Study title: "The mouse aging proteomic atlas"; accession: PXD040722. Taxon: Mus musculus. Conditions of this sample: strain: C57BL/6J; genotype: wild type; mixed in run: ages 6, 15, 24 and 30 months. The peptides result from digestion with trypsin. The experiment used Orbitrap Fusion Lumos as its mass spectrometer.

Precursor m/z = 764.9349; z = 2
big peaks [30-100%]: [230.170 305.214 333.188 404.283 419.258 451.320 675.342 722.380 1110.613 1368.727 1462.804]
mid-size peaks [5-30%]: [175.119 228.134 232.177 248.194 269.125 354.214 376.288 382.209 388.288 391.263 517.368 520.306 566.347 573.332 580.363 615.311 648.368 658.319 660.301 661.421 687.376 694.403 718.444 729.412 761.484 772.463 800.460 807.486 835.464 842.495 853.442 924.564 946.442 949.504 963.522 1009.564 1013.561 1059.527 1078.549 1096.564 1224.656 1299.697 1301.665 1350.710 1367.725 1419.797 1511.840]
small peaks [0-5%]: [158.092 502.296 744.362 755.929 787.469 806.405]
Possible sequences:
1. [+304.2071]-NPGNLYDK[+304.2071], probability 99%
Modified residues: a TMTpro tag on the N-terminus and a TMTpro tag on K8
Molecular formula: C56[13C]14H111N13[15N]4O20
Calculated monoisotopic mass: 1527.8542 Da
Error: +0.7 ppm
Bonds covered: 7 of 7
Protein match: Dolichyl-diphosphooligosaccharide--protein glycosyltransferase subunit STT3B (Stt3b, Q3TDQ1)
Position in protein: 503-510
Protein's organism: Mus musculus
Measured neutral mass: 1527.855 Da
Order not shown by the fragments: none
Marked peaks: 269.125 PGN internal, 305.214 cleaved tag, 382.209 PGNL internal, 391.263 a(1), 419.258 b(1), 451.320 y(1), 566.347 y(2), 573.332 b(3), 660.301 PGNLYD internal, 687.376 b(4), 729.412 y(3), 755.929 p-H2O++, 772.463 a(5), 800.460 b(5), 842.495 y(4), 963.522 b(6), 1013.561 y(6), 1078.549 b(7), 1110.613 y(7)